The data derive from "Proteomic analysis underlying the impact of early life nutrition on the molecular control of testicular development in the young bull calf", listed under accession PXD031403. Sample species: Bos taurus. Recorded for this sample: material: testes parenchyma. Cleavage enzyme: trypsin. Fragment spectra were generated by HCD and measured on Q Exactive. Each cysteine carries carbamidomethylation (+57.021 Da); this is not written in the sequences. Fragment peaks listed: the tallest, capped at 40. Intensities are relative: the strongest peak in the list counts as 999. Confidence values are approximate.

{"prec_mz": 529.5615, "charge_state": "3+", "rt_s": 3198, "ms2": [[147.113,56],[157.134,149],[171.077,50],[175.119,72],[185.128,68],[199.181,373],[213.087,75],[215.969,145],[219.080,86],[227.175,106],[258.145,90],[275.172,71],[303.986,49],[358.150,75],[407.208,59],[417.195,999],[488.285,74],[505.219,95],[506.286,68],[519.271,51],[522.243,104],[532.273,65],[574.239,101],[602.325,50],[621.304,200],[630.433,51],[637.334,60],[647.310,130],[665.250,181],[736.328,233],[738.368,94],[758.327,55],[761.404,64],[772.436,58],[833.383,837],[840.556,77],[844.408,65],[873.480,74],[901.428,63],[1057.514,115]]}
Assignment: HGYFCFQDAADQK - probable, 90%
Elemental formula: C70H95N19O22S
Monoisotopic mass: 1585.6620 Da
Precursor mass error: +0.4 ppm
Backbone bonds with an ion: 6 of 12
Precursor neutral mass: 1585.663 Da
Order taken from the database: H1-Y3, F6-D8, A9-D11
Peak identities:
* 147.11 = y1
* 275.17 = y2
* 532.27 = y5
* 358.15 = b3
* 505.22 = b4
* 665.25 = b5
* 258.15 = y2-NH3
* 758.33 = y7-NH3